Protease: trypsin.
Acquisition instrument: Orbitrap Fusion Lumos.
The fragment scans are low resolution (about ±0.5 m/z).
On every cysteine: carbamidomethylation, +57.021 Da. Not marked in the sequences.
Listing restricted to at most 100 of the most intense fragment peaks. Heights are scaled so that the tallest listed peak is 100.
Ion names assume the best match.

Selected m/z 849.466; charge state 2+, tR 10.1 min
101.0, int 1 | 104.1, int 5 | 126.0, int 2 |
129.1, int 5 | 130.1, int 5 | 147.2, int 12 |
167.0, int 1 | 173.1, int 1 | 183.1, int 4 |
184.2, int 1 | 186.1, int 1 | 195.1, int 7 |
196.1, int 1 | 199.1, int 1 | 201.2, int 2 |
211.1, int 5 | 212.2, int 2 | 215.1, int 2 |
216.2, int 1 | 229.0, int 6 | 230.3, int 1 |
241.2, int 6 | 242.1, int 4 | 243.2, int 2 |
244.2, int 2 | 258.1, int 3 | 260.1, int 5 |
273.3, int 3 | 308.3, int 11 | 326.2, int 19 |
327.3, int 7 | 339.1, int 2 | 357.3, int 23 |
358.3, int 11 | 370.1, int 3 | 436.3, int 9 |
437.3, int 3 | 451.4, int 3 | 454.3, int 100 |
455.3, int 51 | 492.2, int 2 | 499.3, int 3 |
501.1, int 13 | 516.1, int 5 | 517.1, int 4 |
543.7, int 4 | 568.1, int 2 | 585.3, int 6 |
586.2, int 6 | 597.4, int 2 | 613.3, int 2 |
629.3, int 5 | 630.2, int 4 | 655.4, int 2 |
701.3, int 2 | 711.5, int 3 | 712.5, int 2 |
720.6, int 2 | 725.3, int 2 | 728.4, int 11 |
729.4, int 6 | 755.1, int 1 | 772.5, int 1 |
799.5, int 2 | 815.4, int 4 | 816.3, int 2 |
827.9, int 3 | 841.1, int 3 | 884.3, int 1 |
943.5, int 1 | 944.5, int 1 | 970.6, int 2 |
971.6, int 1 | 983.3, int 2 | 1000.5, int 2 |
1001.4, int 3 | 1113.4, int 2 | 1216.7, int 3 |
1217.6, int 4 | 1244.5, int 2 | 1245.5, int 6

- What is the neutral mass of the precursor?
  It comes to 1696.917 Da, via (m/z − 1.00728) × 2.

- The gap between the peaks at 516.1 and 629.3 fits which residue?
  The spacing comes out at 113.2. That corresponds to leucine or isoleucine (L/I), residue mass 113.1.

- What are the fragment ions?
  y1 +K = 147.2, y2 +L = 260.1, y3 +P = 357.3, y4 +P = 454.3, y5 +M = 585.3, b2 +TR = 258.1, b4 +EE = 516.1, b5 +L = 629.3, b6 +V = 728.4, b7 +S = 815.4, b8 +Q = 943.5, b9 +G = 1000.5, b9++ = 501.1, b10 +I = 1113.4, b11 +M = 1244.5, y1-H2O = 129.1, y1-NH3 = 130.1, y4-H2O = 436.3, b2-NH3 = 241.2, b3-NH3 = 370.1, b4-NH3 = 499.3, a11 = 1216.7, immonium M = 104.1, b6 iso1 = 729.4, b7 iso1 = 816.3

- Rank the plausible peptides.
  TREELVSQGIMPPLK
Probability correct: 0.99

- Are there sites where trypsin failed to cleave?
  The count is 1, after R2.